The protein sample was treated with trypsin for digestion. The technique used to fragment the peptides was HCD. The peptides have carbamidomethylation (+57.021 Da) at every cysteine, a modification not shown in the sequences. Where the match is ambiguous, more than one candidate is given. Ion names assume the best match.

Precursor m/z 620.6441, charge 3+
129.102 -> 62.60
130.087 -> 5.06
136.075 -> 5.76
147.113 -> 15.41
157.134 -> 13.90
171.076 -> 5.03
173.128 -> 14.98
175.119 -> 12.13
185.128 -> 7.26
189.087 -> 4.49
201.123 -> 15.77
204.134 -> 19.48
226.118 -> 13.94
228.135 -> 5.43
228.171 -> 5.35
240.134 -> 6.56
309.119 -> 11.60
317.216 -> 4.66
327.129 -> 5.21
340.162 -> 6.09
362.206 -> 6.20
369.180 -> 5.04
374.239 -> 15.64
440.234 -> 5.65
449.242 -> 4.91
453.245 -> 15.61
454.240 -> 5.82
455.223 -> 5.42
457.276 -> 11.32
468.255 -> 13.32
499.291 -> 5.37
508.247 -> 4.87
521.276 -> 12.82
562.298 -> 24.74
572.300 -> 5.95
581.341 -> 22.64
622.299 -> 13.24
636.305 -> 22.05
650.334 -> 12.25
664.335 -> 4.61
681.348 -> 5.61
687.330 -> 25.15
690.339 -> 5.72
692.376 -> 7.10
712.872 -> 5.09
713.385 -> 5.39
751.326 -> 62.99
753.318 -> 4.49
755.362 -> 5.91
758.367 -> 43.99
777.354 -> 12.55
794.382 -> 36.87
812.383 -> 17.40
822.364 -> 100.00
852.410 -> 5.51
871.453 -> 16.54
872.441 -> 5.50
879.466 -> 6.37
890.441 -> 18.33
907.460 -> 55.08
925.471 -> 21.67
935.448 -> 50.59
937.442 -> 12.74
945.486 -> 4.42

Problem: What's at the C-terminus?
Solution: Lysine, symbol K.

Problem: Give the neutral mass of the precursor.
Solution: M = (m/z − 1.00728) × 3 = 1858.910 Da.

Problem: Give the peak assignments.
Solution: 147.113 y(1), 204.134 y(2), 317.216 y(3), 374.239 y(4), 521.276 y(5), 636.305 y(6), 751.326 y(7), 822.364 y(8), 935.448 y(9), 755.362 b(7), 812.383 b(8), 925.471 b(9), 129.102 y(1)-H2O, 130.087 y(1)-NH3, 457.276 y(5)-CH4SO, 572.300 y(6)-CH4SO, 687.330 y(7)-CH4SO, 758.367 y(8)-CH4SO, 871.453 y(9)-CH4SO, 327.129 b(3)-H2O, 455.223 b(4)-H2O, 369.180 b(7)-H2O^2, 794.382 b(8)-H2O, 907.460 b(9)-H2O, 189.087 a(2), 157.134 int LA-CO, 185.128 int LA, 226.118 int PQ, 228.135 int GGI, 340.162 int PQGG, 453.245 int PQGGI

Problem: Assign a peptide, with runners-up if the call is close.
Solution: ESQKPQGGILADDM[Oxidation]GLGK [secure]

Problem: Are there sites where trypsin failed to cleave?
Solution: Zero missed sites.

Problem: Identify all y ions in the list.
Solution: y1, y2, y3, y4, y5, y6, y7, y8 and y9.